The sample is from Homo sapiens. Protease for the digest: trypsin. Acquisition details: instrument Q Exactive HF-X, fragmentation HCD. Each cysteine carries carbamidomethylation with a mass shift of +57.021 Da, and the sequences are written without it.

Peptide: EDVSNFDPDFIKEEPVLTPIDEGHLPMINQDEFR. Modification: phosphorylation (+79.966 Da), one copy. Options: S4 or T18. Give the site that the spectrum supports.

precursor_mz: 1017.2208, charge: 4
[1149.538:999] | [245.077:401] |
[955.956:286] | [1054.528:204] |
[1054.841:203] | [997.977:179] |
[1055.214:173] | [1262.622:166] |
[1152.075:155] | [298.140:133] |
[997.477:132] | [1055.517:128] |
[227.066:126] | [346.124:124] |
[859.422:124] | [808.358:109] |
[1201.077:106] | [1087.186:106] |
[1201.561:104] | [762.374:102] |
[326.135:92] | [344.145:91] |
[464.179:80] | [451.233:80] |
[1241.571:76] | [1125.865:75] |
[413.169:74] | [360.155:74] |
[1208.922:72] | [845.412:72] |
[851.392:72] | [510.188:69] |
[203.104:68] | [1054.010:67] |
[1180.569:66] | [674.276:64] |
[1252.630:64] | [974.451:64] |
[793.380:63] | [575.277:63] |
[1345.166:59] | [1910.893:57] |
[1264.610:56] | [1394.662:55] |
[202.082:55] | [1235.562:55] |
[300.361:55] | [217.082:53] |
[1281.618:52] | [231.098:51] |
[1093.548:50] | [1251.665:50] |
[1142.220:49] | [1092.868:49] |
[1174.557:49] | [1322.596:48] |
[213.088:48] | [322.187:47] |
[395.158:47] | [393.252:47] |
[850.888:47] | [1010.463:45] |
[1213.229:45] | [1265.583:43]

The residue carrying it is T18: EDVSNFDPDFIKEEPVLT[Phospho]PIDEGHLPMINQDEFR. The assignment to T18 agrees with y26(3+) at 1054.841, y27(3+) at 1087.186 and y20(2+) at 1201.077, while the assignment to S4 does not.

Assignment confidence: very high
Marked peaks:
322.187  y2
451.233  y3
808.358  y6
1149.538  y9
575.277  y9(2+)
1262.622  y10
793.380  y13(2+)
850.888  y14(2+)
1910.893  y16
955.956  y16(2+)
1201.077  y20(2+)
1265.583  y21(2+)
1054.841  y26(3+)
1087.186  y27(3+)
1174.557  y29(3+)
1241.571  y31(3+)
245.077  b2
344.145  b3
997.477  y17-H3PO4(2+)
1054.010  y18-H3PO4(2+)
1152.075  y20-H3PO4(2+)
1345.166  y23-H3PO4(2+)
227.066  b2-H2O
326.135  b3-H2O
413.169  b4-H2O
674.276  b6-H2O
217.082  a2
202.082  internal-SN
213.088  internal-DP
360.155  internal-FDP
464.179  internal-SNFD
851.392  y14(2+) iso1
997.977  y17-H3PO4(2+) iso1